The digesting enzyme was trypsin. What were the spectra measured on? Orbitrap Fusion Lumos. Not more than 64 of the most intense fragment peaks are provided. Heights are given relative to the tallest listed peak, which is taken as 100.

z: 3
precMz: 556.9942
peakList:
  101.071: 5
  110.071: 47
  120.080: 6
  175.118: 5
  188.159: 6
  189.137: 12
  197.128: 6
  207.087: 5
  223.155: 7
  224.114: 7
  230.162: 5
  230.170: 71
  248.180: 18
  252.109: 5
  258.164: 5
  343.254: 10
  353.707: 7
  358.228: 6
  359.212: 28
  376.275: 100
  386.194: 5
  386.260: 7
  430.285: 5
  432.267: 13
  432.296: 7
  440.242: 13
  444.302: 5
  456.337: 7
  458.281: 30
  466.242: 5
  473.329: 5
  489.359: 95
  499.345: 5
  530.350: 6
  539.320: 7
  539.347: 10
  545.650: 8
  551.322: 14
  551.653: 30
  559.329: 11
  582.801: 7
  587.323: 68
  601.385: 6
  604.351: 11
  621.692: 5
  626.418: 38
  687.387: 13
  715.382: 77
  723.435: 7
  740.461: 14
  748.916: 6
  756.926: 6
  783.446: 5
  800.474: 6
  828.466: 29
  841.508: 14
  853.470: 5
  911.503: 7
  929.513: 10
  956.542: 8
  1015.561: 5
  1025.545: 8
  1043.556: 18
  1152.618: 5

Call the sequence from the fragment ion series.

Since the precursor at m/z 556.9942 has charge 3+, its neutral mass is 1667.961 Da.

y series from the C-terminal end, starting value H2O + H+ (19.018):
y1 376.275: +357.257 = K(+229.16)
y2 489.359: +113.084 = L/I
y3 626.418: +137.059 = H
y4 740.461: +114.043 = N
y5 841.508: +101.047 = T
Delta mass, final y ion to intact peptide (MH+): 827.46 = a stretch that the mass alone does not identify

Series: b; read from: N-terminus; start: a proton (1.007):
b1 359.212: +358.205 = E with the terminal +229.16
b2 458.281: +99.069 = V
b3 587.323: +129.042 = E
b4 715.382: +128.059 = Q
b5 828.466: +113.084 = L/I
b6 929.513: +101.047 = T
b7 1043.556: +114.043 = N
Going from the last b ion to the whole peptide (MH+ minus water): 607.40 = a stretch that the mass alone does not identify

Answer: the peptide is [TMT6plex]-EVEQLTNHLK[TMT6plex], with calculated mass 1667.961 Da. The ladders do not distinguish L from I.

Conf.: 99%
Fragment matches:
y1	376.275
y2	489.359
y3	626.418
y4	740.461
y5	841.508
b1	359.212
b2	458.281
b3	587.323
b4	715.382
b5	828.466
b6	929.513
b7	1043.556
y4-NH3	723.435
b6-H2O	911.503
b7-H2O	1025.545
a2	430.285
a3	559.329
a4	687.387
a5	800.474
a7	1015.561
p-NH3^3	551.322
int. NH-CO	224.114
int. NH	252.109
int. LTNH	466.242
imm(Q)	101.071
imm(H)	110.071
intact tag	230.170